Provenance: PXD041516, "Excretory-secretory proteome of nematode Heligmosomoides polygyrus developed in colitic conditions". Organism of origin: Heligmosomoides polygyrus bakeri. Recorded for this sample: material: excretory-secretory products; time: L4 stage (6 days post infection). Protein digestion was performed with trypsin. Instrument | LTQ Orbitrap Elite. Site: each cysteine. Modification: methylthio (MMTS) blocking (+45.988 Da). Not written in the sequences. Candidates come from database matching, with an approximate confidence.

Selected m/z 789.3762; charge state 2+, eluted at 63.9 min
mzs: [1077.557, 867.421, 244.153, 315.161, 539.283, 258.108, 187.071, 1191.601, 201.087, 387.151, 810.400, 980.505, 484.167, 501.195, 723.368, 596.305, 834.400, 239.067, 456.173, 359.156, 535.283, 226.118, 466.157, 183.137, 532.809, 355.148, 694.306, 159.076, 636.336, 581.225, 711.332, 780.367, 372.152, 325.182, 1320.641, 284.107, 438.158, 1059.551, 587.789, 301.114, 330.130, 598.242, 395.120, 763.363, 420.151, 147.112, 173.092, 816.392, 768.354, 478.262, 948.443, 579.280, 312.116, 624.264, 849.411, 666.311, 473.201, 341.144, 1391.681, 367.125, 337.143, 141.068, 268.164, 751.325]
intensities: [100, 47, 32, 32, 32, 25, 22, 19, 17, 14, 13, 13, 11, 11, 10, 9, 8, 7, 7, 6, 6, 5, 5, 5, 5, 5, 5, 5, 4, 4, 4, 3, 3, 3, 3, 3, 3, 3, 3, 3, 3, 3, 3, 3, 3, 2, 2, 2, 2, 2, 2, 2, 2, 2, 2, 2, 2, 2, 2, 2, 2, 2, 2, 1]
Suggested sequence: GEAENPLGSSTGYAPK
Assignment confidence: 99%
PTMs: none; Calculated monoisotopic mass: 1576.7369 Da; Error: +0.6 ppm; Cleavages seen: 12 of 15; From protein: Venom allergen/ancylostoma secreted protein-like 3 isoform 1 (G4XWX0); Species: Heligmosomoides polygyrus
Labelled peaks: 147.112 (y1), 159.076 (a2), 173.092 (int. EA-CO), 187.071 (b2), 201.087 (int. EA), 258.108 (b3), 268.164 (int. PLG), 330.130 (int. EAE), 341.144 (int. ENP), 359.156 (a4), 387.151 (b4), 473.201 (a5), 478.262 (y4), 484.167 (b5-NH3), 501.195 (b5), 535.283 (y5), 539.283 (y11++), 581.225 (b6-NH3), 587.789 (y12-NH3++), 596.305 (y12++), 598.242 (b6), 636.336 (y6), 694.306 (b7-NH3), 711.332 (b7), 723.368 (y7), 751.325 (b8-NH3), 768.354 (b8), 780.367 (precursor-H2O++), 810.400 (y8), 849.411 (y9-H2O), 867.421 (y9), 980.505 (y10), 1059.551 (y11-H2O), 1077.557 (y11), 1191.601 (y12), 1320.641 (y13), 1391.681 (y14)